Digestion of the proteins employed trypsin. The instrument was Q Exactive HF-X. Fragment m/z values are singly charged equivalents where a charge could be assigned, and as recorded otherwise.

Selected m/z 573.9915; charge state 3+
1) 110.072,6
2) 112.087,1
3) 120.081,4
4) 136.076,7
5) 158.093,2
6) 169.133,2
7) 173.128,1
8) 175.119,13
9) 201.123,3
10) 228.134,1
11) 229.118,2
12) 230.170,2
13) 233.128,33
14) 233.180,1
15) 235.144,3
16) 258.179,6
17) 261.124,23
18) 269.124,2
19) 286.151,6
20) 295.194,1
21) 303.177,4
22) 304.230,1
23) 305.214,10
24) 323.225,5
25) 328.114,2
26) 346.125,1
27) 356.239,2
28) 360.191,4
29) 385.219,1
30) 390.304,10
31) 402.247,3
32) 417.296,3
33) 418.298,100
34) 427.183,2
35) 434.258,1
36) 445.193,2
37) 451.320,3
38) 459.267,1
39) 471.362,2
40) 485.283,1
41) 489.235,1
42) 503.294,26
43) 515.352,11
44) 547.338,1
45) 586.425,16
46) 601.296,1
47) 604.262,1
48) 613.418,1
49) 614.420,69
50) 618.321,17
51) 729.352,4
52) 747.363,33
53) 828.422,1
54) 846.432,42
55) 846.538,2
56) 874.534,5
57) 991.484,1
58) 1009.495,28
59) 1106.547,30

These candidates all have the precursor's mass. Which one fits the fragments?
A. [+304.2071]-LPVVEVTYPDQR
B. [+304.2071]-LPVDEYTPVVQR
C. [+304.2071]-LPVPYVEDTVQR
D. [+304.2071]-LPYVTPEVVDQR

C fits best. Counting the matched b and y ions gives 6 for A, 7 for B, 13 for C and 4 for D.

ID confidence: very high
Peaks accounted for:
* 175.12 = y1 +R
* 303.18 = y2 +Q
* 402.25 = y3 +V
* 503.29 = y4 +T
* 618.32 = y5 +D
* 747.36 = y6 +E
* 846.43 = y7 +V
* 1009.50 = y8 +Y
* 1106.55 = y9 +P
* 418.30 = b1 +[+304.2071]-L
* 515.35 = b2 +P
* 614.42 = b3 +V
* 874.53 = b5 +PY
* 158.09 = y1-NH3
* 286.15 = y2-NH3
* 385.22 = y3-NH3
* 485.28 = y4-H2O
* 601.30 = y5-NH3
* 729.35 = y6-H2O
* 828.42 = y7-H2O
* 991.48 = y8-H2O
* 390.30 = a1
* 586.43 = a3
* 846.54 = a5
* 173.13 = internal TV-CO
* 201.12 = internal TV
* 228.13 = internal VQ
* 229.12 = internal VE
* 233.13 = internal PY-CO
* 261.12 = internal PY
* 328.11 = internal EDT-H2O
* 346.13 = internal EDT
* 360.19 = internal VPY
* 445.19 = internal VEDT
* 489.24 = internal PYVE
* 604.26 = internal PYVED
* 112.09 = imm R-NH3
* 136.08 = imm Y
* 305.21 = whole tag